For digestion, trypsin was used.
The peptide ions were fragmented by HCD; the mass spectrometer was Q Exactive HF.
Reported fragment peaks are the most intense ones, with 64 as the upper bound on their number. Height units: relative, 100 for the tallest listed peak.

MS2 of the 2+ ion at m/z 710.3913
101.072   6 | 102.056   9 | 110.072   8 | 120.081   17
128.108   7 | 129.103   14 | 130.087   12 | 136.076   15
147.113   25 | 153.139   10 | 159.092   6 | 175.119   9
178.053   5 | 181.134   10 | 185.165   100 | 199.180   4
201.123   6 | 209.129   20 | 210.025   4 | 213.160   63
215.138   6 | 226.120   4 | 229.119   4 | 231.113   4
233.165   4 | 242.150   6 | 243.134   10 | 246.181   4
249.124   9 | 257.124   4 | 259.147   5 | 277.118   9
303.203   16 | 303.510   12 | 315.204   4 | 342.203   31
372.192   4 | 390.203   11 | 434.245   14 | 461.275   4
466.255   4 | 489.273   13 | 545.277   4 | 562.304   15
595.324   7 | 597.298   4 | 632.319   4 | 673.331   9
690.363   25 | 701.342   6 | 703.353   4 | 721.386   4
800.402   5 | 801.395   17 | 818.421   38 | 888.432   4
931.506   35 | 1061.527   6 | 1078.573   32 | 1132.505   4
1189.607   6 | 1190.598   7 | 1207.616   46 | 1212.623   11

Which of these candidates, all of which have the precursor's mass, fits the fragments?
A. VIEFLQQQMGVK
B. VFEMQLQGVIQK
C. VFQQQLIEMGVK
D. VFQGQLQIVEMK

A; VIEFLQQQMGVK.

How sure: 99%
Peak annotations:
y1 147.11
y2 246.18
y3 303.20
y4 434.25
y5 562.30
y6 690.36
y7 818.42
y8 931.51
y8++ 466.26
y9 1078.57
y10 1207.62
b2 213.16
b3 342.20
b4 489.27
y1-H2O 129.10
y1-NH3 130.09
y5-NH3 545.28
y6-NH3 673.33
y7-NH3 801.40
y10-H2O 1189.61
y10-NH3 1190.60
a2 185.17
a4 461.28
internal IE-CO 215.14
internal LQ 242.15
internal IE 243.13
internal EF-CO 249.12
internal QQ 257.12
internal EF 277.12
internal IEF-H2O 372.19
internal IEF 390.20
imm Q 101.07
imm E 102.06
imm F 120.08